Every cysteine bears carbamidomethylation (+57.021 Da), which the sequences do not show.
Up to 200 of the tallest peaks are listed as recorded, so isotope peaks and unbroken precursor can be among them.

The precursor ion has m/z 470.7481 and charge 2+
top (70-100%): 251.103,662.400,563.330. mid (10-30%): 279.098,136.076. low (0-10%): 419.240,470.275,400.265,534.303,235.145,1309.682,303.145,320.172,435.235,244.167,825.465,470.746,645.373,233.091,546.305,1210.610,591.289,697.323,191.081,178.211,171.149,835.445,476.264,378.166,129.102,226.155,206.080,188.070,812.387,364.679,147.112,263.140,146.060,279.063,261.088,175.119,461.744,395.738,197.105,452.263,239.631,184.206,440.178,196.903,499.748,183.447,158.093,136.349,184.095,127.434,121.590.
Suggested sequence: DYVYRPK (0.99)
Modified residues: none
Calculated mass: 939.4814 Da
Precursor error: +0.2 ppm
Intensity explained: 86%
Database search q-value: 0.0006
Precursor neutral mass: 939.482 Da
Order taken from the database: none
Labelled peaks: y1-H2O 129.10, imm Y 136.08, y1 147.11, y2-H2O 226.16, internal YV-CO 235.15, y2 244.17, a2 251.10, b2-H2O 261.09, internal YV 263.14, b2 279.10, internal YR 320.17, b3 378.17, y3 400.27, internal VYR 419.24, prec-H2O^2 461.74, prec^2 470.75, y4-NH3 546.31, y4 563.33, y5-NH3 645.37, y5 662.40, b5 697.32, y6 825.47

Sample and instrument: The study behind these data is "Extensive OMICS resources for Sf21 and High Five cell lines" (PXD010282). Organisms in this study: Spodoptera frugiperda and Trichoplusia ni. The digesting enzyme was trypsin. Multiply charged fragments may be listed at their singly charged m/z, since the data were charge-deconvoluted.